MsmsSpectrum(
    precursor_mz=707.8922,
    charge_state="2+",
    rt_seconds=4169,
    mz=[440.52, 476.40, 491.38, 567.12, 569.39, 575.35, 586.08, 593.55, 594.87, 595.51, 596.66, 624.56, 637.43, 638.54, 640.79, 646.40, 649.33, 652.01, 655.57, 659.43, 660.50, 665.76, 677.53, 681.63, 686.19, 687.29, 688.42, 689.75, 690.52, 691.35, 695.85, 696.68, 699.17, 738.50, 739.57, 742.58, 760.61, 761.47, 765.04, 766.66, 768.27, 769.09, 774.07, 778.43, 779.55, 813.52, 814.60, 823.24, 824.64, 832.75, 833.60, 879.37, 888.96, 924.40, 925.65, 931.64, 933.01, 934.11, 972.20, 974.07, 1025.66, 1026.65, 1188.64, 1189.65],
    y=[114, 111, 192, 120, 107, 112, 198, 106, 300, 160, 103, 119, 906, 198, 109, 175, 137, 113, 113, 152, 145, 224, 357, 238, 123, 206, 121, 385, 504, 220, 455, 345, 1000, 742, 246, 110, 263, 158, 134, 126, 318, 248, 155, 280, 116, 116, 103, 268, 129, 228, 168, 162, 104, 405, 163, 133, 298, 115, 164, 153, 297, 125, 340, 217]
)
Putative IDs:
1) ILYTWTPGTLLH, 80%
Neutral mass: 1413.770 Da
Fragment assignments:
491.38	b4
594.87	y10++
637.43	y6
638.54	y6 M+1
649.33	a5
659.43	b5-H2O
677.53	b5
699.17	prec-H2O++
738.50	y7
739.57	y7 M+1
778.43	b6
779.55	b6 M+1
924.40	y8
1025.66	y9
1026.65	y9 M+1
1188.64	y10
1189.65	y10 M+1

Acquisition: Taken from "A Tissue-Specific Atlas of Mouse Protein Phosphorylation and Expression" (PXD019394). organism=Mus musculus. Sample conditions: run type: fraction series; material: brain; extract: whole proteome, in-gel tryptic digest; fraction: 3. Cleavage enzyme: trypsin. Which instrument and fragmentation? LTQ Orbitrap and CID. The fragment scans are low resolution (about ±0.5 m/z).